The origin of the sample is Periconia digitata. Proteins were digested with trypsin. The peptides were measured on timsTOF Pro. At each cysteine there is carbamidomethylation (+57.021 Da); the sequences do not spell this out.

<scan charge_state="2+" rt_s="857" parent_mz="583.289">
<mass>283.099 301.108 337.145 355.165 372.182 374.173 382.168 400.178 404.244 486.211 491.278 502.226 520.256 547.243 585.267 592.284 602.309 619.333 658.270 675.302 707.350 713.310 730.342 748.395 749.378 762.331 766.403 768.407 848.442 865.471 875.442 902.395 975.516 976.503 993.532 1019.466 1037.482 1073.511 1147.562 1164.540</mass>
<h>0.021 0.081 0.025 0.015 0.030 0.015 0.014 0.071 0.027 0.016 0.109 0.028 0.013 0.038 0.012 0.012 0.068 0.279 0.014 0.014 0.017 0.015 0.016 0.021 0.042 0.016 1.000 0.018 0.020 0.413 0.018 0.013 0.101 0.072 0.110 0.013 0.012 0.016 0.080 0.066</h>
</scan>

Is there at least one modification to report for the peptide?
No reportable modification.

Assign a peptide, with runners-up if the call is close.
* GDQVFQSSAVK (0.99)

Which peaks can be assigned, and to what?
- 283.099: b3-18
- 301.108: b3
- 372.182: a4
- 382.168: b4-18
- 400.178: b4
- 404.244: y4
- 491.278: y5
- 547.243: b5
- 602.309: y6-17
- 619.333: y6
- 658.270: b6-17
- 675.302: b6
- 748.395: y7-18
- 749.378: y7-17
- 762.331: b7
- 766.403: y7
- 848.442: y8-17
- 865.471: y8
- 902.395: b9-18
- 975.516: y9-18
- 976.503: y9-17
- 993.532: y9
- 1019.466: b10